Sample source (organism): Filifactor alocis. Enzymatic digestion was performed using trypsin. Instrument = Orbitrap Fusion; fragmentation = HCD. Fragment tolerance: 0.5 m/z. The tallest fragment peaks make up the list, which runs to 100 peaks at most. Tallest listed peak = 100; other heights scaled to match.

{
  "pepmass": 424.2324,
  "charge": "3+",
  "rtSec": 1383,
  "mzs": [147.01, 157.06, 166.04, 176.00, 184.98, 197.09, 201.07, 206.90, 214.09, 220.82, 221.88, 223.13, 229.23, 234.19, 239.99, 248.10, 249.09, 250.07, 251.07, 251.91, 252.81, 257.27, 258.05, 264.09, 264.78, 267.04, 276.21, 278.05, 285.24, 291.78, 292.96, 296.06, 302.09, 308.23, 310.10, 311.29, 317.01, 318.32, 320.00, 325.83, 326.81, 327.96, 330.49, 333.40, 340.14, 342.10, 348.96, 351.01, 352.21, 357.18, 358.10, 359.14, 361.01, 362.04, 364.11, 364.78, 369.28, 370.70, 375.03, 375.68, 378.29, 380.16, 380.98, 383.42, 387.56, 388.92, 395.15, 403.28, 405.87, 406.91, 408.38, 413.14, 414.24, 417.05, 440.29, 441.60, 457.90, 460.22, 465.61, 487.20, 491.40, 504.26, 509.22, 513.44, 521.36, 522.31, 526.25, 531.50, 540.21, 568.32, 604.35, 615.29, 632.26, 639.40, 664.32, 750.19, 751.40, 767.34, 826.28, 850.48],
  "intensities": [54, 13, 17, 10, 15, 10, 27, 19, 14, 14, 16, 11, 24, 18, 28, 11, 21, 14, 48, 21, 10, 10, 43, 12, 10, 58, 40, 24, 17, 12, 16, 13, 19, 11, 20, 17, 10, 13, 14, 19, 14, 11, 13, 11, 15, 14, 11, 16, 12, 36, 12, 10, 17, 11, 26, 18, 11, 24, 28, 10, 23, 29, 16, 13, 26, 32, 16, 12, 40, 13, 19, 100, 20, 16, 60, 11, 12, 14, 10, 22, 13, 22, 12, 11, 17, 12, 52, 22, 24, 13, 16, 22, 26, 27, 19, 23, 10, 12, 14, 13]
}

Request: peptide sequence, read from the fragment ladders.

Charge 3+ and m/z 424.2324 put the neutral mass of the precursor at 1269.675 Da.

The y series is read from the C-terminus and starts from water plus a proton (19.018):
y1 147.01: +127.99 = K/Q
y2 276.21: +129.20 = E
y3 413.14: +136.93 = H
y4 526.25: +113.11 = L/I
y5 639.40: +113.15 = L/I
y6 767.34: +127.94 = K/Q
Delta (MH+ - last y): 503.34 = a gap, left open

Series: b; read from: N-terminus; start: a proton (1.007):
b2 258.05: +257.04 = a gap, perhaps A + W, or C(+57.02) + P, or E + K/Q, or R + T
b3 357.18: +99.13 = V
b4 504.26: +147.08 = perhaps F, or M(+15.99)
b5 632.26: +128.00 = K/Q

Combined: (257.04 Da)V(147.08 Da)(K/Q)LLHE(K/Q). These steps give only the mass of each gap. Any L could be I.

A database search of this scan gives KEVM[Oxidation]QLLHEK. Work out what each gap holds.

The gap of 257.04 is KE, calculated 257.138.
The gap of 147.08 is M[Oxidation], calculated 147.035.
Its calculated mass is 1269.675 Da, and the precursor gives 1269.675.

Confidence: near certain
Peak identities:
| m/z | ion |
|---|---|
| 147.01 | y1 |
| 258.05 | b2 |
| 276.21 | y2 |
| 340.14 | b3-NH3 |
| 357.18 | b3 |
| 358.10 | b3 iso1 |
| 395.15 | y3-H2O |
| 413.14 | y3 |
| 414.24 | y3 iso1 |
| 457.90 | y7^2+ |
| 487.20 | b4-NH3 |
| 504.26 | b4 |
| 509.22 | y4-NH3 |
| 526.25 | y4 |
| 632.26 | b5 |
| 639.40 | y5 |
| 767.34 | y6 |